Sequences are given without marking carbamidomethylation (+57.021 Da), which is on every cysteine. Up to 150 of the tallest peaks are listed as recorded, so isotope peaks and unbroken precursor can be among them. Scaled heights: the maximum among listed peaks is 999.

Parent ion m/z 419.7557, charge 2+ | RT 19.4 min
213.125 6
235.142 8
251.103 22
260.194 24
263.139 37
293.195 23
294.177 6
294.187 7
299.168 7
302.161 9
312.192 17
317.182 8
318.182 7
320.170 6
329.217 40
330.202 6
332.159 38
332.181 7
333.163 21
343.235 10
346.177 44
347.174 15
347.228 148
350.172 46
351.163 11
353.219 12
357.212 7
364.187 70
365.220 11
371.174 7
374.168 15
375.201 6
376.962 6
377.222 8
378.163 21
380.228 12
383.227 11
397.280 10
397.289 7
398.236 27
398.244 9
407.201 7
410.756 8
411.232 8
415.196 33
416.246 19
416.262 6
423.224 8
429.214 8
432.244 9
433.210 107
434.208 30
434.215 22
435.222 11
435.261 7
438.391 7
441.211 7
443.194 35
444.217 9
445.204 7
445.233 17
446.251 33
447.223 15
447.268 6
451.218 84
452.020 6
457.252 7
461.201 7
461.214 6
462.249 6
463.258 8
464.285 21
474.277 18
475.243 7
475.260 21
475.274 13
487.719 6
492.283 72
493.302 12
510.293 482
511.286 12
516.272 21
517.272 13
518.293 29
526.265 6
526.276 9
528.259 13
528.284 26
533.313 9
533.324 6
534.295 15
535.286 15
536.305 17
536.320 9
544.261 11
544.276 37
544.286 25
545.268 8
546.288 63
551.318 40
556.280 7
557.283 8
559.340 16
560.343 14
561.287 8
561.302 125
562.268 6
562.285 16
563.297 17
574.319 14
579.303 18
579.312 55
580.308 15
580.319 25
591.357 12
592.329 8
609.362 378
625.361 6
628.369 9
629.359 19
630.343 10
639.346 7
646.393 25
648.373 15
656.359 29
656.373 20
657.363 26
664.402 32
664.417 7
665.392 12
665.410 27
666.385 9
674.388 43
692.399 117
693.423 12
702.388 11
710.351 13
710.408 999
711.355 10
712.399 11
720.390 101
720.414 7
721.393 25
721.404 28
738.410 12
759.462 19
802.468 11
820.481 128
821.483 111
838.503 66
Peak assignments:
y2 260.194
y3 347.228
y4 510.293
y5 609.362
y6 710.408
b3 329.217
b4 492.283
b5 579.312
b6 692.399
y3-NH3 330.202
y5-H2O 591.357
y5-NH3 592.329
b2-NH3 213.125
b3-NH3 312.192
b4-H2O 474.277
b4-NH3 475.260
b5-H2O 561.302
b5-NH3 562.285
b6-H2O 674.388
a4 464.285
a5 551.318
a6 664.402
p-H2O^2+ 410.756
p 838.503
internal-VY-CO 235.142
internal-YS 251.103
internal-VY 263.139
internal-VYS-H2O 332.159
internal-TVY-H2O 346.177
internal-VYS 350.172
internal-TVY 364.187
internal-TVYS 451.218
internal-VYSI 463.258
b5 isotope 580.319
a6 isotope 665.410
Interpretation: KTVYSIK
Certainty: secure
Modifications: none
Monoisotopic mass: 837.4960 Da
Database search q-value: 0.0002
Protein match: Chaperone protein DnaK (dnaK, A0A3M7LBM4)
Residues: 64-70
Species: Chryseobacterium nematophagum
Precursor neutral mass: 837.497 Da

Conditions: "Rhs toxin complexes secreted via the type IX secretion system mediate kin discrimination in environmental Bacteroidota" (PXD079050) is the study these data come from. Sample source (organism): Chryseobacterium nematophagum. Sample conditions: material: culture supernatant (secreted proteins); time: overnight culture; extract: TCA precipitation. The peptides come from proteins digested with trypsin. MS used: timsTOF HT.